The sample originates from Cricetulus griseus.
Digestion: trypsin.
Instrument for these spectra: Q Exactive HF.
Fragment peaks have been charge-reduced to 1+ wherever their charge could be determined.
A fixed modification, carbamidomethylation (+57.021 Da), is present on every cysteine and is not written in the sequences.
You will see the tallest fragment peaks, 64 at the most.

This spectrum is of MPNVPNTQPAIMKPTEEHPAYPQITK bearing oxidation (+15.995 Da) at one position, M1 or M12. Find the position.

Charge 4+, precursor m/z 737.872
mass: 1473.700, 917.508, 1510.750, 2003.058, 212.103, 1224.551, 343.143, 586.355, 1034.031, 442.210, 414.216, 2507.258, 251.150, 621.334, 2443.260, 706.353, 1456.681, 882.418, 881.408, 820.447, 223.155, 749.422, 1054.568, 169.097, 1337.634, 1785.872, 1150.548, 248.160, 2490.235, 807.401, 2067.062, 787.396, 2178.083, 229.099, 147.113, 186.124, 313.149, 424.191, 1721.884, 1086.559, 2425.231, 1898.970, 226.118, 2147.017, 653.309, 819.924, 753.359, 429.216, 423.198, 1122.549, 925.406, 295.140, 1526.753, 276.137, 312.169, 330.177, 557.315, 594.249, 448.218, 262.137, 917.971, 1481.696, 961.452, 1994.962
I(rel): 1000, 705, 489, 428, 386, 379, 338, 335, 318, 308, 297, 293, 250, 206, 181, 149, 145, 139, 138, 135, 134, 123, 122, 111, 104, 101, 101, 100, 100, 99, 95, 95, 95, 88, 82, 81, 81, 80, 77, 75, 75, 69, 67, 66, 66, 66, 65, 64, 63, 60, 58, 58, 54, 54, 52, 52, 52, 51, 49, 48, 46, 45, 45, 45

Localized to M12: MPNVPNTQPAIM[+15.9949]KPTEEHPAYPQITK. Evidence: b3 at 343.143, b4 at 442.210 and y18++ at 1034.031. Fits M12. Does not fit M1.

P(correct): 99%
Peaks accounted for: 147.11 = y1; 169.10 = int(PA); 212.10 = int(PN); 226.12 = int(QP); 229.10 = b2; 248.16 = y2; 276.14 = int(M[+15.9949]K); 295.14 = int(PNT-H2O); 313.15 = int(PNT); 343.14 = b3; 414.22 = a4; 429.22 = int(PAIM[+15.9949]); 442.21 = b4; 586.36 = y5; 594.25 = int(PTEEH); 653.31 = b6; 749.42 = y6; 819.92 = y14++; 820.45 = y7; 882.42 = b8; 917.51 = y8; 961.45 = b9-H2O; 1034.03 = y18++; 1054.57 = y9; 1510.75 = y13; 1721.88 = y15-CH4SO; 1785.87 = y15; 1898.97 = y16; 2003.06 = y18-CH4SO; 2067.06 = y18; 2178.08 = y19-NH3; 2443.26 = y22-CH4SO; 2490.24 = y22-NH3; 2507.26 = y22